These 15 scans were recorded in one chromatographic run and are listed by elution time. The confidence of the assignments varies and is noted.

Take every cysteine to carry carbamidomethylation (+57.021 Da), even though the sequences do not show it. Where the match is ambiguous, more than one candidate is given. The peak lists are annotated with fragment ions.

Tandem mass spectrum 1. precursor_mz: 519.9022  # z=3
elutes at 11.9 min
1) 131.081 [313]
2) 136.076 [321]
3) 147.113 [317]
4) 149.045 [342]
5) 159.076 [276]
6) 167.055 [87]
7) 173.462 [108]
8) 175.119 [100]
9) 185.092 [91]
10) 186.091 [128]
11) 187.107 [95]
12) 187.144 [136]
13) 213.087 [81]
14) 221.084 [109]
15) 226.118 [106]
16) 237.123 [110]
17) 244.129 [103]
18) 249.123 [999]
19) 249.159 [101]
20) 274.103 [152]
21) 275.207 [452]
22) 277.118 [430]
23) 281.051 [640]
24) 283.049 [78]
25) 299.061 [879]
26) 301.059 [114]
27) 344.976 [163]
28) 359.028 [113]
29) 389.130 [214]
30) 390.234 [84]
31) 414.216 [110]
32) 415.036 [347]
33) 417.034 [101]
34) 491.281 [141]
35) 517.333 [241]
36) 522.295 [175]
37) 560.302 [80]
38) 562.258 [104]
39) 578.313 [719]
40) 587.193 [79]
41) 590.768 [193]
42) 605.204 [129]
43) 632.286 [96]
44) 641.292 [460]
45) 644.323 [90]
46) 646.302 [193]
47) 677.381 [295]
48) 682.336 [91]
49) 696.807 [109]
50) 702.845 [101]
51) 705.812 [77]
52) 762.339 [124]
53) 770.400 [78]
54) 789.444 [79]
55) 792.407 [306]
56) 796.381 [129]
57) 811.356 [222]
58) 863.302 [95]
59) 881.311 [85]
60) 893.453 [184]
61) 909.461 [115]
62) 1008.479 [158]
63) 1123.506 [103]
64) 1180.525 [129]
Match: unidentified
Measured neutral mass: 1556.685 Da

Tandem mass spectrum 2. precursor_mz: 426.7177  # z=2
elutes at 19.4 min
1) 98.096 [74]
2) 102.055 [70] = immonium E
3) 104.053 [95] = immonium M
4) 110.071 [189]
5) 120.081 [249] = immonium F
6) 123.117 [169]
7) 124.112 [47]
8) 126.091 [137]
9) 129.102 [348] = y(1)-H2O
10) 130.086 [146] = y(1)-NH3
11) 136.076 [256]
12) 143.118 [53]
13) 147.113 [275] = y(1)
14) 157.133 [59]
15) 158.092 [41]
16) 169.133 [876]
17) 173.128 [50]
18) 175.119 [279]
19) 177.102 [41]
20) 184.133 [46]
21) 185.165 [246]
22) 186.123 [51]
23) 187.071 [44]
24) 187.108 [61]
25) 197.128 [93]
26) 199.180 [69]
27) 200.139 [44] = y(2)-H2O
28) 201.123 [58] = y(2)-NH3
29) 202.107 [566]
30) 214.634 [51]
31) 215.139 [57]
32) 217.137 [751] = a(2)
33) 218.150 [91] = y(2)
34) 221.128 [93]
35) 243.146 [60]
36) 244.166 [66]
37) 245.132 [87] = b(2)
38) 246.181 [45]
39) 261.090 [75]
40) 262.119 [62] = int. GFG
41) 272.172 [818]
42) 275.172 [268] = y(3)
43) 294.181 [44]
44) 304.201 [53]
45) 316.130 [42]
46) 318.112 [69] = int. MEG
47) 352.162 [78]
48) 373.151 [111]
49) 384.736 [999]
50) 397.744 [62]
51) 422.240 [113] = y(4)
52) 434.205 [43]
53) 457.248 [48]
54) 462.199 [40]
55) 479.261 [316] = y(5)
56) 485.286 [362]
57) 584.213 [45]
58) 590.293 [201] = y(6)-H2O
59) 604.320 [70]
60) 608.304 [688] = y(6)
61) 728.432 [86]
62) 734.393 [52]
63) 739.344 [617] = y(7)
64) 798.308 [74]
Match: IMEGFGAK - very strong, 99%
Backbone bonds with an ion: 7 of 7; Measured neutral mass: 851.421 Da

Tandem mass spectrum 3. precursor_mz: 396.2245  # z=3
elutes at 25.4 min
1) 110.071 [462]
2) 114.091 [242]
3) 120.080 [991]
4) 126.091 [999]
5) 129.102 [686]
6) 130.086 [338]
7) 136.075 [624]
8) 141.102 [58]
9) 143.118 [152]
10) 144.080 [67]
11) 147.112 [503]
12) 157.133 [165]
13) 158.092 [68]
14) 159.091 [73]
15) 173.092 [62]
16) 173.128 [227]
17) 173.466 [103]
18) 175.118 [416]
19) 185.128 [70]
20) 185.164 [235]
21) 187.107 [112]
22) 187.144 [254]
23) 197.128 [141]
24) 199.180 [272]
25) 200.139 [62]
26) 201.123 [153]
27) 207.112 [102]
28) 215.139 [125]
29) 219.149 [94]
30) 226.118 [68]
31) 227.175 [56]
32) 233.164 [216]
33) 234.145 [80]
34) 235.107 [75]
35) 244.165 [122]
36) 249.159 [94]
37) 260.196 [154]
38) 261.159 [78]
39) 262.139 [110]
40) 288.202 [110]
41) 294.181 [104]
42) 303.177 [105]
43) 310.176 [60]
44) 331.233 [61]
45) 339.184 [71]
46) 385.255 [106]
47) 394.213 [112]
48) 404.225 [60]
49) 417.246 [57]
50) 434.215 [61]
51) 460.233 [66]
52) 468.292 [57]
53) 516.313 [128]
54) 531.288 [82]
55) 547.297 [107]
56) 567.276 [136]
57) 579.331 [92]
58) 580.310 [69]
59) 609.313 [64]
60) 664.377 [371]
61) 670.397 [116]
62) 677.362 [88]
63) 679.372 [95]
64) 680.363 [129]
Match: none found
Measured neutral mass: 1185.652 Da

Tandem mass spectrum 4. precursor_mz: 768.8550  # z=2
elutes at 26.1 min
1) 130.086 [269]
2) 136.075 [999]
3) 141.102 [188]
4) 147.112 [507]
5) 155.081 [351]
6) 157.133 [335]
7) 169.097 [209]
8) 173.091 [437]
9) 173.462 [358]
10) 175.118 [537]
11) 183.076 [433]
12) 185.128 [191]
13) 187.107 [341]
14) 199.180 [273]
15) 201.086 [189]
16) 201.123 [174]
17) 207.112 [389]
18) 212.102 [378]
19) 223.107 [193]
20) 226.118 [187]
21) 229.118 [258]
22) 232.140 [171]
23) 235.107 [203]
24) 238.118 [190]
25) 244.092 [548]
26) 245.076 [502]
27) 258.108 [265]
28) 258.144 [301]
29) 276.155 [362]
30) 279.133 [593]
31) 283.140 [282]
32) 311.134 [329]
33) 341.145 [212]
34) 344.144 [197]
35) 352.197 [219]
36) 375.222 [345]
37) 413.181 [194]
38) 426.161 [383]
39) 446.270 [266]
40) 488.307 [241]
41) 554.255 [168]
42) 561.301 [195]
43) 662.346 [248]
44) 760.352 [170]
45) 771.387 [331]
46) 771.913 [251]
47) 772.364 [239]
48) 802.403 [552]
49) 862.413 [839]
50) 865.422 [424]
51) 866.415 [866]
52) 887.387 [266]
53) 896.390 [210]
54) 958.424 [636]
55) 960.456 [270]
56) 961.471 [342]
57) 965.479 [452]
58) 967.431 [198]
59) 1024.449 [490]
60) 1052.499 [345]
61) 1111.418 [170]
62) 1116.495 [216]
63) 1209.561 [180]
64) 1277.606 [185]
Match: not identified
Measured neutral mass: 1535.695 Da

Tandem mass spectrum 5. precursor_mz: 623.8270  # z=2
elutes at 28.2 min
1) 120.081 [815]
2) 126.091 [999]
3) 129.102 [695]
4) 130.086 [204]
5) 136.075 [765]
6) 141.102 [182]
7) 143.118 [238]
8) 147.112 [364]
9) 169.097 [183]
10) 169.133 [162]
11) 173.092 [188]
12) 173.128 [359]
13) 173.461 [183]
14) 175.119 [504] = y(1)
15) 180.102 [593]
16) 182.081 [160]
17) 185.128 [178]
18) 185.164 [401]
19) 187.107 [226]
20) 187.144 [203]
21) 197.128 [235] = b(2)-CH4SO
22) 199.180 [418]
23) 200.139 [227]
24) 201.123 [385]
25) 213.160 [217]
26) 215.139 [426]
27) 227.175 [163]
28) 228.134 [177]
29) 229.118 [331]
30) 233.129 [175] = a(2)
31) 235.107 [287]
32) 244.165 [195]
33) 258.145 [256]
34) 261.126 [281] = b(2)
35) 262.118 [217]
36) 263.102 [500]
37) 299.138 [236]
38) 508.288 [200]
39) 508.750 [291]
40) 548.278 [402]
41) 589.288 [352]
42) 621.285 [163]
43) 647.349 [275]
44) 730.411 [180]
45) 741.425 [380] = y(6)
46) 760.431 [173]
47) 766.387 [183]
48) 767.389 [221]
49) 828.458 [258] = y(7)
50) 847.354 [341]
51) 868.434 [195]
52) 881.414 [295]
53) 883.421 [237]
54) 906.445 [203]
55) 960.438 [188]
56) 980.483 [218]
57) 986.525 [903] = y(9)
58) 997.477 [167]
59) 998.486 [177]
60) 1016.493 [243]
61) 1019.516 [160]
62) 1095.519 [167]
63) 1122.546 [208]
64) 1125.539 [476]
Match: IM(ox)GTSPLQIDR - moderate, 75%
Measured neutral mass: 1245.639 Da

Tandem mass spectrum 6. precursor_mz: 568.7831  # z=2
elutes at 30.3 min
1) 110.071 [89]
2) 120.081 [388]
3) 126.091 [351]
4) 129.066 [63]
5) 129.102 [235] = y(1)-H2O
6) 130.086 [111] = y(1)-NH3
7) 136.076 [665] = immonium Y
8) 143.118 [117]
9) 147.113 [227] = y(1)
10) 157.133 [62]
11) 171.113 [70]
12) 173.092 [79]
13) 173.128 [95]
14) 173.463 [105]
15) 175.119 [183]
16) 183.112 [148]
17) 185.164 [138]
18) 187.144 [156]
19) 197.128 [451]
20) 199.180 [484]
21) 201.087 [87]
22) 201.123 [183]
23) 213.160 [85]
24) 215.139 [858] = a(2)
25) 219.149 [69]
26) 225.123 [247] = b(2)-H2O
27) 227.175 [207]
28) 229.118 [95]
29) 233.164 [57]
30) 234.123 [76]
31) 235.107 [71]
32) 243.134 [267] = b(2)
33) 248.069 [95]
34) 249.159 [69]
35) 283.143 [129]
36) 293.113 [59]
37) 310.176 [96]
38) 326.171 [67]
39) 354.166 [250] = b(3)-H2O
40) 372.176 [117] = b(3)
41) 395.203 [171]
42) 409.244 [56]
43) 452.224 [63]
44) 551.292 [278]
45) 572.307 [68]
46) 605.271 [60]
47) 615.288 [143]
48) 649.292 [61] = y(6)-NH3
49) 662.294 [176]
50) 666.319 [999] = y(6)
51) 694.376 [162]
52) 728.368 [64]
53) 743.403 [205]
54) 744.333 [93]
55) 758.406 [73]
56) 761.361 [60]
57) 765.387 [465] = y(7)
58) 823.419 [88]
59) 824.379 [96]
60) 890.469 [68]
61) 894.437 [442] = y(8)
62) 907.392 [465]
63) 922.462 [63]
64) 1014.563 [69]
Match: IEEVYNAGNK - moderate, 65%
Measured neutral mass: 1135.552 Da

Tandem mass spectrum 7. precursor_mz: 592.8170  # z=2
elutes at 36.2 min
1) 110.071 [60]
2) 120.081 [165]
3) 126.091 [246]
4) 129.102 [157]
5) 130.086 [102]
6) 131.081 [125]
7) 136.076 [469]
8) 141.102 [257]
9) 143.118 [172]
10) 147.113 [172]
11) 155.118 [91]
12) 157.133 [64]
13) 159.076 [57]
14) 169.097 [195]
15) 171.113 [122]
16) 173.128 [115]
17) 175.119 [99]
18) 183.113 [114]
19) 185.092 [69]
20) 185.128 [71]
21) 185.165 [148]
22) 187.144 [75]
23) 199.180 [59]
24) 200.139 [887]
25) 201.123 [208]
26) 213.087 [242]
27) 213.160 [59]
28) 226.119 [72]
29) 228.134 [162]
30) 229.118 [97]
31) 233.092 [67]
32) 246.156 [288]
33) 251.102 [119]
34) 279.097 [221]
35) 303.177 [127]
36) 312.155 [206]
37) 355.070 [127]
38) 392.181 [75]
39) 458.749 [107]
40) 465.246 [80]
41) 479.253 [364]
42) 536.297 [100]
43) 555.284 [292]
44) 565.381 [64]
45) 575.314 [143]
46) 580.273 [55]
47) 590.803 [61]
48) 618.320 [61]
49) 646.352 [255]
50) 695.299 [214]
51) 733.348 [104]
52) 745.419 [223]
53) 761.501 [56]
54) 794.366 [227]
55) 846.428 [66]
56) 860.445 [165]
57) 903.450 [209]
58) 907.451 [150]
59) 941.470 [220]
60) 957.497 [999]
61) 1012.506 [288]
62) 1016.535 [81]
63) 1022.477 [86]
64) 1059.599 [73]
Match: unidentified
Measured neutral mass: 1183.619 Da

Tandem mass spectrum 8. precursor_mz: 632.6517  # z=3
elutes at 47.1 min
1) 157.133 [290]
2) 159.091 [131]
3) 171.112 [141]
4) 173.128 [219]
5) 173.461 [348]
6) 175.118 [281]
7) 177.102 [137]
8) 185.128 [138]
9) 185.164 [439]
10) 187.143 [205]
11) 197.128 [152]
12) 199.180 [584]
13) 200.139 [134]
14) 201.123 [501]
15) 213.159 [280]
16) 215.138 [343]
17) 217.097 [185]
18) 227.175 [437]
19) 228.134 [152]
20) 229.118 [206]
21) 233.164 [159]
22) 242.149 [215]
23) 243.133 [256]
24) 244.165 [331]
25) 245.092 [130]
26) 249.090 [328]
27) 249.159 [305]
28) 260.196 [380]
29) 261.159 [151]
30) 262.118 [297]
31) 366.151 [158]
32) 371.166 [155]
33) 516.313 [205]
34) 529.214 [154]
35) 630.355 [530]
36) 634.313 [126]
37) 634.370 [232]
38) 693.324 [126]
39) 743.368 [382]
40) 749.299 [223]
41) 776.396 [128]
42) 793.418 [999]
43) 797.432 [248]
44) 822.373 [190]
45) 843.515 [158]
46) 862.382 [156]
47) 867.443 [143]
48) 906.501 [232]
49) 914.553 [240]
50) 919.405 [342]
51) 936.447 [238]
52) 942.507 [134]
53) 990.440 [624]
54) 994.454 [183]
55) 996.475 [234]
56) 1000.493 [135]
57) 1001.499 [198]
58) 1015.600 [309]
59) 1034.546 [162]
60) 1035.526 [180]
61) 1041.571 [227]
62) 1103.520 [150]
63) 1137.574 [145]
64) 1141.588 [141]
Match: unidentified
Measured neutral mass: 1894.933 Da

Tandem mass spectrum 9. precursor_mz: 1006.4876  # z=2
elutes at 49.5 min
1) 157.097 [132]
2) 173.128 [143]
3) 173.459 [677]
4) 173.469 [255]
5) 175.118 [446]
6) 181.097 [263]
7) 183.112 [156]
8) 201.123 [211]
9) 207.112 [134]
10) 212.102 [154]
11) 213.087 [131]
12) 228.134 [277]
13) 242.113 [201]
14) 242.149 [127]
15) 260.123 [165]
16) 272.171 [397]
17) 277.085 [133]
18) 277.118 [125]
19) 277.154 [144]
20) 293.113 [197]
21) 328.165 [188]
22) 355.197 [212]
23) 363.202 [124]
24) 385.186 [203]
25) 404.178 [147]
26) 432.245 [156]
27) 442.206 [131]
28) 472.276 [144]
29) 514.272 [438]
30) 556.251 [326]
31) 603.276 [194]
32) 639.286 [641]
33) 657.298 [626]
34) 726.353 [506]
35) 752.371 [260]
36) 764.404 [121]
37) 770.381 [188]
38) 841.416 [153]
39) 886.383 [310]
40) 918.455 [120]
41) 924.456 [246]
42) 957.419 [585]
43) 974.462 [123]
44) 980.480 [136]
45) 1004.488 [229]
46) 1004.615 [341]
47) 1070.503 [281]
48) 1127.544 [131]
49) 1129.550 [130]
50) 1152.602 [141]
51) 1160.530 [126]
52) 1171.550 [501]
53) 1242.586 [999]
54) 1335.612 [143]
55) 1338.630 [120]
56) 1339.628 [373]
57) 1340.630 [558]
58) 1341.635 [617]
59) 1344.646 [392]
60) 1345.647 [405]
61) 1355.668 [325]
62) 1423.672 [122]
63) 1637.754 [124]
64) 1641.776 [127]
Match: unidentified
Measured neutral mass: 2010.961 Da

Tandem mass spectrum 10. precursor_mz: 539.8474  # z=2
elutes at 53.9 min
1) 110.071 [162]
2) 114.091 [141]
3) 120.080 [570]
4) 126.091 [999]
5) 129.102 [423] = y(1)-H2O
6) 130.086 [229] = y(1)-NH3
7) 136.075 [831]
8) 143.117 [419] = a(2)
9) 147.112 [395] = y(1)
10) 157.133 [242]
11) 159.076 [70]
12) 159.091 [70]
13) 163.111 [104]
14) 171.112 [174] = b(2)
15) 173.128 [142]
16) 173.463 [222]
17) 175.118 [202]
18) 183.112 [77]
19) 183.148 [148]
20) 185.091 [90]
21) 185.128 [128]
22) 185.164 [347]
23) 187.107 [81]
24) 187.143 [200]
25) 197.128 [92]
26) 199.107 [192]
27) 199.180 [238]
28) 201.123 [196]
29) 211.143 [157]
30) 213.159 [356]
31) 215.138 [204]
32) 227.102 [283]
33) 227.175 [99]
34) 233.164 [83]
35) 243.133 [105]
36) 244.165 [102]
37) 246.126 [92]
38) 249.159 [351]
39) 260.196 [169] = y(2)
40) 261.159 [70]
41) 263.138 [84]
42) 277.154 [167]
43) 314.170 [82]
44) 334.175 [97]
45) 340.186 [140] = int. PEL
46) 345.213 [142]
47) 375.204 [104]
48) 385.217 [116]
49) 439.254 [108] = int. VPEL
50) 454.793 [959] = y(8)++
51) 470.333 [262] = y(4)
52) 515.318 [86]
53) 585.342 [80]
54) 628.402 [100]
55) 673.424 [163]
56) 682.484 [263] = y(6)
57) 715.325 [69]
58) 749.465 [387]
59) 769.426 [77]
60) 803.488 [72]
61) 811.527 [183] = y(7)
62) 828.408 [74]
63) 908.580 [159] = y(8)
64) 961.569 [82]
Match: AVPELVPIIK - strong, 95%
Backbone bonds with an ion: 6 of 9; Measured neutral mass: 1077.680 Da

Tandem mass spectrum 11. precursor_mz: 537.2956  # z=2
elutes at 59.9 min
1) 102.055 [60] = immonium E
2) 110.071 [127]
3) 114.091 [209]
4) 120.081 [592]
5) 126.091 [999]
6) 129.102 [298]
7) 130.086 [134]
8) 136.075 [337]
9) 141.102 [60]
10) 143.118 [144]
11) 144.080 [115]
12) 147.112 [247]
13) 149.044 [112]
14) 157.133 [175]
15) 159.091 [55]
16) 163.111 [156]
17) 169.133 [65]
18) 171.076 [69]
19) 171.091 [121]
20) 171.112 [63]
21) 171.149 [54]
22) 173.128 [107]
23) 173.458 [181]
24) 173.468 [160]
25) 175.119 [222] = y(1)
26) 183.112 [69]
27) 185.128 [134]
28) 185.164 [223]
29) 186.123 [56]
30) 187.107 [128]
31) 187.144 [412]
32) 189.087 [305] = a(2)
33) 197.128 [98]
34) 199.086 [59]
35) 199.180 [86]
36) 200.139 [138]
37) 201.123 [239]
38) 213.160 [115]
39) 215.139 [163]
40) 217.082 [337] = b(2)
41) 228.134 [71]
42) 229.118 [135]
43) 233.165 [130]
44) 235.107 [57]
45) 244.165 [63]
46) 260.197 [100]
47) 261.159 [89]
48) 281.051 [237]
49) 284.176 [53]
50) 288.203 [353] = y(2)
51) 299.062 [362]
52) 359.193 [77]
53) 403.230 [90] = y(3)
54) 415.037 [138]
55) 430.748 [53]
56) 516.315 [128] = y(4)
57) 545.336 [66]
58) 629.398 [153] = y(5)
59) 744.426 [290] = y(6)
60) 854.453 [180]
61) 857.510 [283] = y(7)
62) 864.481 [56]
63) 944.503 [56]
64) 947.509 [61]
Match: SELDLLDIR - strong, 95%
Backbone bonds with an ion: 7 of 8; Measured neutral mass: 1072.577 Da

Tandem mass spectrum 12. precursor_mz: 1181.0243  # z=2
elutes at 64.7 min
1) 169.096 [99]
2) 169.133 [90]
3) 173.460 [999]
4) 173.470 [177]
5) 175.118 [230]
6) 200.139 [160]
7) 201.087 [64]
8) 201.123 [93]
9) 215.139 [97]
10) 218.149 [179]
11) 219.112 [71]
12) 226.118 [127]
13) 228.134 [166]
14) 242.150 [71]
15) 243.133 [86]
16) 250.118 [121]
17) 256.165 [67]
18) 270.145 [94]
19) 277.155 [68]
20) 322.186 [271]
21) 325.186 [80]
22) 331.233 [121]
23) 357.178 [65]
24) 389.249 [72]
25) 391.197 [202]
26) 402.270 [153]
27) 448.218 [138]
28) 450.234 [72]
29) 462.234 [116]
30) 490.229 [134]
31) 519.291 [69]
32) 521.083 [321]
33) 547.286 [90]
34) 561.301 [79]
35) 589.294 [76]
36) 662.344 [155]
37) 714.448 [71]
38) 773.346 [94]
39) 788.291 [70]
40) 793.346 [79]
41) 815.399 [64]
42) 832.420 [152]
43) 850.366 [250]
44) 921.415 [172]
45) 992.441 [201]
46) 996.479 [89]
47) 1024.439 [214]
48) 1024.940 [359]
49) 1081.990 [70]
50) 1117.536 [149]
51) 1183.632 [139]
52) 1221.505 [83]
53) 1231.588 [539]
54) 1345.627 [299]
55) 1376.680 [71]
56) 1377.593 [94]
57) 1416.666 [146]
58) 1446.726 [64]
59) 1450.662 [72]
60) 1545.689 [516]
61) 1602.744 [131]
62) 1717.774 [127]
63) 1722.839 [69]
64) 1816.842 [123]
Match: no reliable match
Measured neutral mass: 2360.034 Da

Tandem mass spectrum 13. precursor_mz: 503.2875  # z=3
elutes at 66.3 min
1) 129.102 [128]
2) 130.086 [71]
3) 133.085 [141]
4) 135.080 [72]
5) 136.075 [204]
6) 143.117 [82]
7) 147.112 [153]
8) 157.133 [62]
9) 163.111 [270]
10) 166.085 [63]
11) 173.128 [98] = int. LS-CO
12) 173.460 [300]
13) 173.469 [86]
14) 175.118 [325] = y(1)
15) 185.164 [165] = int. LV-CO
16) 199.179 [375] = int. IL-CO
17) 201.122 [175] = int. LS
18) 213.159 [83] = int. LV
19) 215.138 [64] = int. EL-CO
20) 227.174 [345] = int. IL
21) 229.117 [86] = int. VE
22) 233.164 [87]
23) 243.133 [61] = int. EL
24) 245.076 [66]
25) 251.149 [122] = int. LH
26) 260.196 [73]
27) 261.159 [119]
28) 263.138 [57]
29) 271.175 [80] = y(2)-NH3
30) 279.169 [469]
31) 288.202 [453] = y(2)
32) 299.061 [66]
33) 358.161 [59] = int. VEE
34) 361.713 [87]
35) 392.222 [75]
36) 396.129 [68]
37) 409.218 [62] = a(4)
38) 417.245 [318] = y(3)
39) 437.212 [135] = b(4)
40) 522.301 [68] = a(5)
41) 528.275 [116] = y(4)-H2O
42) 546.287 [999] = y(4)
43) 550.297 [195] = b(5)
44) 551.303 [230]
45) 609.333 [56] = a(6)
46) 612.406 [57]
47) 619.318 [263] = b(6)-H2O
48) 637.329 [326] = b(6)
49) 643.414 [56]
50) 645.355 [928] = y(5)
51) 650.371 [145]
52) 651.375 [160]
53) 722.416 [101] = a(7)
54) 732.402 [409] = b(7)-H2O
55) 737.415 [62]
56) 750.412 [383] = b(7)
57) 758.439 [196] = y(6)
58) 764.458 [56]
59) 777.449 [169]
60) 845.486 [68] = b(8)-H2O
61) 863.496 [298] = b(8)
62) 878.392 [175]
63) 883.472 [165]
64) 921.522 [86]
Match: GELHLSILVEELR - very strong, 99%
Backbone bonds with an ion: 9 of 12; Measured neutral mass: 1506.841 Da

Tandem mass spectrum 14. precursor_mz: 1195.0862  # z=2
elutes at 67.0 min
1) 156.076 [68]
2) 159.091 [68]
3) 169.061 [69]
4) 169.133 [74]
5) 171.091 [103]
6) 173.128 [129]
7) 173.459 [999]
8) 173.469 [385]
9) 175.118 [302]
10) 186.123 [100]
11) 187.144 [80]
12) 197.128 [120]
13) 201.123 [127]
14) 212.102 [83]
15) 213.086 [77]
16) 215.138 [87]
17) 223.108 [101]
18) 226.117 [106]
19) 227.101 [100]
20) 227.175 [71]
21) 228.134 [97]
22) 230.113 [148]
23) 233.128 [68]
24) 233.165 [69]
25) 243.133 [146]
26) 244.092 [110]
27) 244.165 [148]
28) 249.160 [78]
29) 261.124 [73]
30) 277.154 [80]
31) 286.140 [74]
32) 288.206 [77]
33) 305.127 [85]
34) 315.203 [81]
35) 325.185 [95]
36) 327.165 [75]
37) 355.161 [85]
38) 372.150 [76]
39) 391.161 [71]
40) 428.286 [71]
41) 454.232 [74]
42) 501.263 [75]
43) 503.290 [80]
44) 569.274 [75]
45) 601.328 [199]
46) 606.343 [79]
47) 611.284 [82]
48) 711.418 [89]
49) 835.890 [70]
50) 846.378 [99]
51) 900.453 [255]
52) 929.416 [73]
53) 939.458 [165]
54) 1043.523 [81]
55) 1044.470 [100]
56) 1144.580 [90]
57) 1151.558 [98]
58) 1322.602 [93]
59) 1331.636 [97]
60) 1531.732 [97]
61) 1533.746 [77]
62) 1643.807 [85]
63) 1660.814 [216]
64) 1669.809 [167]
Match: no confident match
Measured neutral mass: 2388.158 Da

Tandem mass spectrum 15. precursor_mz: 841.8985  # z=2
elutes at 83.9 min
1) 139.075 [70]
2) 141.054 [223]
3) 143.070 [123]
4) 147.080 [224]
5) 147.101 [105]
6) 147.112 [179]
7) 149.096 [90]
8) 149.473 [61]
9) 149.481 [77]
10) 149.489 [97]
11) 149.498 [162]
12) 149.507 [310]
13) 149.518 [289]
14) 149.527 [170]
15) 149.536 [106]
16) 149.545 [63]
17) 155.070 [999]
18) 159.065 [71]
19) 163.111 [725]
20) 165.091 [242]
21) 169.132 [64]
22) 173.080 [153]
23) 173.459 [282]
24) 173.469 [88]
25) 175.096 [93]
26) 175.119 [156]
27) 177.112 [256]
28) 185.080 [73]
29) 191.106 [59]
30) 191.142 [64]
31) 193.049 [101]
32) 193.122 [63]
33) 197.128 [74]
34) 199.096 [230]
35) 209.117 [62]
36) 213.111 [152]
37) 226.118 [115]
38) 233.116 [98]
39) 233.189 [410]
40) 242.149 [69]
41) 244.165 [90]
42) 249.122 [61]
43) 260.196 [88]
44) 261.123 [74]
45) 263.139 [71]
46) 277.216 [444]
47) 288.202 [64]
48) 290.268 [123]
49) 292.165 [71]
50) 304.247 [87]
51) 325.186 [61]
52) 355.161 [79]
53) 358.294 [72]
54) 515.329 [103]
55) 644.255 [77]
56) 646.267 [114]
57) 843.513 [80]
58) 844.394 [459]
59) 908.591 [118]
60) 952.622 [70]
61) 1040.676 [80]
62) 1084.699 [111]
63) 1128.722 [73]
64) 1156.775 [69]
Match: unassigned
Measured neutral mass: 1681.782 Da

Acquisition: enzyme=trypsin. MS instrument: Orbitrap Fusion | fragmentation: HCD.